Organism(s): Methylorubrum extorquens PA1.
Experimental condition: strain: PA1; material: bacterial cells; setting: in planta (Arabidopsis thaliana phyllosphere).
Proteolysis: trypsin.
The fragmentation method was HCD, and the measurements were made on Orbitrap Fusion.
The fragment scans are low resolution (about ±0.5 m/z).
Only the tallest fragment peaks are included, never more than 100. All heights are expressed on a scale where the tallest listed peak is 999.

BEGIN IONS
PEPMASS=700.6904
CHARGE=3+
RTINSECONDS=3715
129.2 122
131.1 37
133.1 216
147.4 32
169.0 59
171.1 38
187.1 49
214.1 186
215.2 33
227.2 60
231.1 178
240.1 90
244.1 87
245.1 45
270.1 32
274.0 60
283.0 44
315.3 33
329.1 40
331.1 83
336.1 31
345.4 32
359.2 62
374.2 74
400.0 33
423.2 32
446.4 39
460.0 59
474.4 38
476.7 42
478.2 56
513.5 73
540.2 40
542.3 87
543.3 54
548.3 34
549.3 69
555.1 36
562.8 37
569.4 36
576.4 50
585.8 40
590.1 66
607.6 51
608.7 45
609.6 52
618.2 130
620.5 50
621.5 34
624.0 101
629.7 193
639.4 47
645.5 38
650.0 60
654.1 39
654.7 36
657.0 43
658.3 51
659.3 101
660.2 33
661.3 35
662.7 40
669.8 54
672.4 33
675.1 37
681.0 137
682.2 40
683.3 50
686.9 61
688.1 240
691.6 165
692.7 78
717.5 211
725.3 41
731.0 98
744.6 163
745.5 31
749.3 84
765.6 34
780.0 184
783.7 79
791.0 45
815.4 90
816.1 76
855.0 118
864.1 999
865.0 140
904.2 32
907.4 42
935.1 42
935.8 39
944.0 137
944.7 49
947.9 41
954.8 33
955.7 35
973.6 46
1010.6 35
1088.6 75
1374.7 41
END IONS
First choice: (+43.01)-GIC(+57.02)PAALGTKDQQPAAFSPK 90%
PTMs: carbamylation on the N-terminus and carbamidomethylation on C3; Calculated mass: 2099.0470 Da; Explained intensity: 43%
Fragment annotation: 214.1 [b2] | 227.2 [y2-17] | 240.1 [y4^2+] | 244.1 [y2] | 331.1 [y3] | 374.2 [b3] | 542.3 [b5] | 549.3 [y5] | 629.7 [y18^3+] | 659.3 [y12^2+] | 688.1 [y13^2+] | 717.5 [y7] | 744.6 [y14^2+] | 780.0 [y15^2+] | 815.4 [y16^2+] | 855.0 [y17-18^2+] | 864.1 [y17^2+] | 944.0 [y18^2+] | 973.6 [y9] | 1088.6 [y10] | 1374.7 [y13]